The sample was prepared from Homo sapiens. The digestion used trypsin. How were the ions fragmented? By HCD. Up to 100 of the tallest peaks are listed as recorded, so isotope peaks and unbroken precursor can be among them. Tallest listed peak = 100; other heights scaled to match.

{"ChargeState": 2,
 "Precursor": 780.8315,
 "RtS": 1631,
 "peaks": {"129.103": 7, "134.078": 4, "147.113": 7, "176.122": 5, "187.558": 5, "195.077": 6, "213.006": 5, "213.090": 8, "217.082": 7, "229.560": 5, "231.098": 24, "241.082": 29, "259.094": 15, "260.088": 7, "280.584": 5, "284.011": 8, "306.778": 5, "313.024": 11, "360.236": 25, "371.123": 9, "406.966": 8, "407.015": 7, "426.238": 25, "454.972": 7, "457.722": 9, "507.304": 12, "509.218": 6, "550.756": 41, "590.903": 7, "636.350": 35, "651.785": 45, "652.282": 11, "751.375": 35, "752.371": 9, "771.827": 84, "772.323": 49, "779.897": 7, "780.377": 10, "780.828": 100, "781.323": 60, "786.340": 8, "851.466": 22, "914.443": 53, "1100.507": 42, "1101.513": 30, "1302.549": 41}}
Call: EESDGEYDEFGRK
Reliability: confident
Could also be: none in contention
Modifications: none | Chemical formula: C65H93N17O28 | Theoretical neutral mass: 1559.6376 Da | Precursor mass error: +6.9 ppm | Backbone bonds with an ion: 8 of 12 | Protein's organism: Homo sapiens | Precursor neutral mass: 1559.648 Da | Residues the ladder does not order: S3-D4, G5-E6, G11-R12
Peak assignments: 129.103 -> y1-H2O, 147.113 -> y1, 217.082 -> internal ES, 231.098 -> a2, 241.082 -> b2-H2O, 259.094 -> b2, 260.088 -> internal SDG, 360.236 -> y3, 457.722 -> y7 2+, 507.304 -> y4, 550.756 -> y9 2+, 636.350 -> y5, 651.785 -> y11 2+, 652.282 -> y11 2+ isotope, 751.375 -> y6, 771.827 -> p-H2O 2+, 772.323 -> p-H2O 2+ isotope, 780.828 -> p 2+, 781.323 -> p 2+ isotope, 914.443 -> y7, 1100.507 -> y9, 1101.513 -> y9 isotope, 1302.549 -> y11